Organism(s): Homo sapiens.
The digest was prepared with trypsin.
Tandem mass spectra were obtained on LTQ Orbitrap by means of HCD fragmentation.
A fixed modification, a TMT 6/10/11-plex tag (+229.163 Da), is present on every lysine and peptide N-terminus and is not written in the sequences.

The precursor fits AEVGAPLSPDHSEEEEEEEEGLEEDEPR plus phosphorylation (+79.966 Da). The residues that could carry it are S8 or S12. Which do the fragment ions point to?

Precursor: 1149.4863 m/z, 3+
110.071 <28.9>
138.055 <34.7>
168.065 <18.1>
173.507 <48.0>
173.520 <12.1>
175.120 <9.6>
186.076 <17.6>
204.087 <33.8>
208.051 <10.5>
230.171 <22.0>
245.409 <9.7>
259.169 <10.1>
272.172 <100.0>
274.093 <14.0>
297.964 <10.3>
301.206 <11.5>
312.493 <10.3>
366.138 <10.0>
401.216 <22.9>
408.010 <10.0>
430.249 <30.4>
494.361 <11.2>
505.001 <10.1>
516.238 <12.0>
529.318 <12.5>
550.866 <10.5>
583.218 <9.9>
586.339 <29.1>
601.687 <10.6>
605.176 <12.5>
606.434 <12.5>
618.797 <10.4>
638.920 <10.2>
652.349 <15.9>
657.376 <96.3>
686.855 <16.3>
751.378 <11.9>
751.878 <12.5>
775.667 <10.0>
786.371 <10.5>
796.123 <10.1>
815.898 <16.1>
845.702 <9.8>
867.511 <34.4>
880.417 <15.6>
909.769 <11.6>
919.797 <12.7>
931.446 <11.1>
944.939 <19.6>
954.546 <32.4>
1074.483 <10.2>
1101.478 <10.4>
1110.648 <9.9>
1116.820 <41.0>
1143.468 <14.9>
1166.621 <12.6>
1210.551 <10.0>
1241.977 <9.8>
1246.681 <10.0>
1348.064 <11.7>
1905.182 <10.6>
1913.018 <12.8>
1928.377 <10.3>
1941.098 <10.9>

Answer: S12 (AEVGAPLSPDHS[Phospho]EEEEEEEEGLEEDEPR). Placement on S12 fits b11++ at 652.349, b8+ at 954.546 and b10+ at 1166.621; placement on S8 does not.

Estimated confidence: 99%
Annotated peaks: 110.071 (immonium H) | 175.120 (y1+) | 230.171 (tag ion) | 272.172 (y2+) | 301.206 (b1+) | 401.216 (y3+) | 430.249 (b2+) | 516.238 (y4+) | 529.318 (b3+) | 586.339 (b4+) | 652.349 (b11++) | 657.376 (b5+) | 686.855 (b12-H3PO4++) | 751.378 (b13-H3PO4++) | 751.878 (b13-H3PO4++ iso1) | 815.898 (b14-H3PO4++) | 867.511 (b7+) | 880.417 (b15-H3PO4++) | 944.939 (b16-H3PO4++) | 954.546 (b8+) | 1116.820 (parent-H3PO4+++) | 1143.468 (parent-H2O+++) | 1166.621 (b10+)